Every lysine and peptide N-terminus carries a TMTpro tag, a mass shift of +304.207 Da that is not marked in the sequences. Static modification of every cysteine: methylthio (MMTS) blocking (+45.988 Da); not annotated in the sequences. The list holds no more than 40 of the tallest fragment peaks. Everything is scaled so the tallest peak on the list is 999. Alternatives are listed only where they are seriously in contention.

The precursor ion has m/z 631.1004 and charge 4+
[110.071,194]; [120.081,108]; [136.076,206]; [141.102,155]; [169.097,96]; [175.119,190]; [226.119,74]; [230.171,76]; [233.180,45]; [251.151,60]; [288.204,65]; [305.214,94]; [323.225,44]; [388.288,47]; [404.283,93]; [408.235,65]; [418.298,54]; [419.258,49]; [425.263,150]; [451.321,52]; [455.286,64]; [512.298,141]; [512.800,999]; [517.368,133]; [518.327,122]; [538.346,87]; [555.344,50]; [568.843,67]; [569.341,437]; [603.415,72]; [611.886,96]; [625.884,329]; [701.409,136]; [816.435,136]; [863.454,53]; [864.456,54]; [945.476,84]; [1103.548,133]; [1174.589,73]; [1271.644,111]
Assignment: KGDDLLPAGTEDYIHIR
Posterior probability: 0.99
Mods: only the fixed ones | Molecular formula: C100[13C]14H183N25[15N]4O34 | Monoisotopic mass: 2520.3833 Da | Precursor mass error: -4.3 ppm | Explained intensity: 74% | Bonds covered: 13 of 16 | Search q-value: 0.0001 | Measured neutral mass: 2520.372 Da
Ions assigned: 175.119 y1, 288.204 y2, 425.263 y3, 538.346 y4, 701.409 y5, 816.435 y6, 945.476 y7, 1103.548 y9, 1174.589 y10, 1271.644 y11, 455.286 b3^2, 512.800 b4^2, 569.341 b5^2, 625.884 b6^2, 408.235 y3-17, 141.102 internal-PA-28, 169.097 internal-PA, 226.119 internal-PAG, 251.151 internal-IH, 110.071 immonium H, 136.076 immonium Y, 305.214 whole tag

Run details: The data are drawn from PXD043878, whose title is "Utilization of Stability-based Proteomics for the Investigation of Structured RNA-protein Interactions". The sample originates from Homo sapiens. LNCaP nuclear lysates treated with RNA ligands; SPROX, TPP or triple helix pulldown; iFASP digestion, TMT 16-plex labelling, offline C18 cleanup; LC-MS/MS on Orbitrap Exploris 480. Enzyme used for proteolysis: trypsin. Recorded with HCD fragmentation (instrument: Orbitrap Exploris 480).